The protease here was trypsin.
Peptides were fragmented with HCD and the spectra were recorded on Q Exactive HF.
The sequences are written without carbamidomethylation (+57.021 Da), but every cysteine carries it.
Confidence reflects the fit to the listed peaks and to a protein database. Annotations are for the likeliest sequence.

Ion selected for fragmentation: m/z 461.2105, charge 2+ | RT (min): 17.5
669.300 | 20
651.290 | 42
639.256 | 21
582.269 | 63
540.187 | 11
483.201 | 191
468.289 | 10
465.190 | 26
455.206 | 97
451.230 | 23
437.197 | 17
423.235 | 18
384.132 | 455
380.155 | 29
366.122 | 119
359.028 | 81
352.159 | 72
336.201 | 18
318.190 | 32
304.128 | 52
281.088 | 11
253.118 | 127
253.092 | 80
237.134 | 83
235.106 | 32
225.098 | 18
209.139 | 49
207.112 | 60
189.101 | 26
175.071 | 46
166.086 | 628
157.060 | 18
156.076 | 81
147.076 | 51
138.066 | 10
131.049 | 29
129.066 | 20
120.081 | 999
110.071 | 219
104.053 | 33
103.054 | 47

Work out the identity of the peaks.
  166.086 y1
  253.118 y2
  384.132 b3
  483.201 b4
  582.269 b5
  669.300 b6
  235.106 y2-18
  366.122 b3-18
  465.190 b4-18
  651.290 b6-18
  455.206 a4
  147.076 int SS-28
  157.060 int SS-18
  175.071 int SS
  209.139 int HV-28
  225.098 int DH-28
  237.134 int HV
  253.092 int DH
  336.201 int HVV
  352.159 int DHV
  423.235 int HVVS
  451.230 int DHVV
  104.053 Imm-M
  110.071 Imm-H
  120.081 Imm-F

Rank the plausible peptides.
MDHVVSSF
Confidence: 0.98